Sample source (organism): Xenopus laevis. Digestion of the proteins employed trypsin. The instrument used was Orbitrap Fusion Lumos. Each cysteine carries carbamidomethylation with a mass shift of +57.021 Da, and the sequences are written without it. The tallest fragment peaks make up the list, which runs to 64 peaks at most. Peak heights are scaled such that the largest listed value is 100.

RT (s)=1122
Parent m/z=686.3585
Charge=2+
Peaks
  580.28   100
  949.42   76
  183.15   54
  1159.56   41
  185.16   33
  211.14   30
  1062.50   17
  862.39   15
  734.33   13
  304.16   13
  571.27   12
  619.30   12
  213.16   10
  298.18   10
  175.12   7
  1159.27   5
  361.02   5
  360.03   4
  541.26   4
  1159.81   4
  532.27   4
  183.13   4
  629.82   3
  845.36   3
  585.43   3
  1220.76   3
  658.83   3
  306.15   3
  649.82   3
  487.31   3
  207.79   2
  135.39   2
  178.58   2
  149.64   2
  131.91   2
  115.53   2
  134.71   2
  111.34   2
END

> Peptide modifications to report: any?
Negative.

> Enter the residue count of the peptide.
It contains 12 residues.

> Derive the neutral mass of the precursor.
Take the m/z, subtract 1.00728, multiply what remains by 2, and you get 1370.702 Da.

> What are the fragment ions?
175.12 [y1 +R], 304.16 [y2 +E], 532.27 [y4 +VE], 619.30 [y5 +S], 734.33 [y6 +D], 862.39 [y7 +Q], 949.42 [y8 +S], 1062.50 [y9 +L], 1159.56 [y10 +P], 580.28 [y10^2], 629.82 [y11^2 +V], 213.16 [b2 +LV], 845.36 [y7-17], 571.27 [y10-18^2], 185.16 [a2], 183.15 [PL-28 internal], 211.14 [PL internal], 298.18 [PLS internal], 541.26 [PLSQD internal]

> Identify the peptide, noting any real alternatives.
LVPLSQDSVEER - near certain

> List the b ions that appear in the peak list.
b2.

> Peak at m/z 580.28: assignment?
Assignment for m/z 580.28: y10^2, i.e. the last 10 residues (PLSQDSVEER), charge 2+.